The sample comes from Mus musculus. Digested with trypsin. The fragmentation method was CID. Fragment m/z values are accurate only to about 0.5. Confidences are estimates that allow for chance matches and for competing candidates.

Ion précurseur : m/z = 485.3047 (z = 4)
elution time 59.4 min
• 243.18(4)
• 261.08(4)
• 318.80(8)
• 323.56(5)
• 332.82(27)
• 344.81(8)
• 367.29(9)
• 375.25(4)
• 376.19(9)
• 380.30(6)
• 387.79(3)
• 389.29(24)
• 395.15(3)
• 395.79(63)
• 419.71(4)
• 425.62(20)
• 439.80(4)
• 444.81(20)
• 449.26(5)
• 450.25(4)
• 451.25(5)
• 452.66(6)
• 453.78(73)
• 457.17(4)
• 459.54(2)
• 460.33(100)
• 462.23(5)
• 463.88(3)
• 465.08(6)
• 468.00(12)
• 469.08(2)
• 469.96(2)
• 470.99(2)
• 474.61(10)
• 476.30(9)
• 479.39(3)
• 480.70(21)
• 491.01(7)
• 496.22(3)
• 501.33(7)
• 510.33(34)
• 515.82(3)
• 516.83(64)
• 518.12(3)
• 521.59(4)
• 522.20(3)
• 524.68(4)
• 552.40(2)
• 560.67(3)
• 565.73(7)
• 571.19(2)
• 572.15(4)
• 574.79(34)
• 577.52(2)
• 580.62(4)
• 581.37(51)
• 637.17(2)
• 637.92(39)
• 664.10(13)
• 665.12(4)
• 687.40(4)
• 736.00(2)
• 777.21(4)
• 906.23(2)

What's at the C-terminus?
Lysine (K)

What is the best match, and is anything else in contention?
  (+229.16)-HTPVLELEGK(+229.16)K(+229.16) (confidence 99%)

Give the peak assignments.
460.33 -> y4^2, 453.78 -> b6^2, 516.83 -> y5^2, 395.79 -> y3^2, 581.37 -> y6^2, 637.92 -> y7^2, 574.79 -> b8^2, 510.33 -> b7^2, 332.82 -> b4^2, 389.29 -> b5^2, 480.70 -> precursor-H2O^4, 425.62 -> y7^3, 444.81 -> b6-H2O^2, 664.10 -> b4, 468.00 -> b2, 376.19 -> y1, 367.29 -> b1 or y2^2, 665.12 -> b4 iso1, 687.40 -> y8^2, 469.08 -> b2 iso1, 736.00 -> y9^2